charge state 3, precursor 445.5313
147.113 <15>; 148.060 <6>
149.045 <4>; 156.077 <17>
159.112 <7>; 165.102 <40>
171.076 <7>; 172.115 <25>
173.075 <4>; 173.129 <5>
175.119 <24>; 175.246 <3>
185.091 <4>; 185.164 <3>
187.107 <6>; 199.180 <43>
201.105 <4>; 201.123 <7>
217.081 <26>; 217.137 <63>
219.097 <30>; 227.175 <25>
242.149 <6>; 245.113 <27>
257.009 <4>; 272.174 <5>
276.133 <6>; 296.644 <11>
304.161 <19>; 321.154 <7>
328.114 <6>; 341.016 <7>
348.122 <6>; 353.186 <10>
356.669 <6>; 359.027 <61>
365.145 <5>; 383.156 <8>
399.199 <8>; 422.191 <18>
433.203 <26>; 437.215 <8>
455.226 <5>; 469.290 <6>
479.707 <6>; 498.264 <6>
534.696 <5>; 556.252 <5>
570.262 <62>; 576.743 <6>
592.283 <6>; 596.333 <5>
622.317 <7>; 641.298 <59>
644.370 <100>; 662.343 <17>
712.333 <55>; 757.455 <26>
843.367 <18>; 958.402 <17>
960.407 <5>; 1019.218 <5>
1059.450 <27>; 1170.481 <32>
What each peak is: 175.119 [y1 +R], 304.161 [y2 +E], 433.203 [y3 +E], 570.262 [y4 +H], 641.298 [y5 +A], 321.154 [y5^2+], 712.333 [y6 +A], 356.669 [y6^2+], 422.191 [y7^2+ +M], 958.402 [y8 +D], 479.707 [y8^2+], 1059.450 [y9 +T], 276.133 [b2 +FQ], 1170.481 [y10-NH3], 348.122 [int TDM]
Likeliest peptide: FQTDMAAHEER
Confidence in the match: 99%
Modifications: none; Molecular formula: C55H83N17O20S; Share of listed intensity explained: 34%; Cleavages seen: 9 of 10; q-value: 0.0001; Precursor neutral mass: 1333.572 Da

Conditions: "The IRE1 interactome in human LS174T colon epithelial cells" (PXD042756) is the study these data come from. Biological source: Homo sapiens. Sample conditions: strain: LS174T; material: colon epithelial cell line. The proteins had been digested by trypsin. Mass spectrometer used: Q Exactive. Charge deconvolution was applied to those fragments whose charge was readable.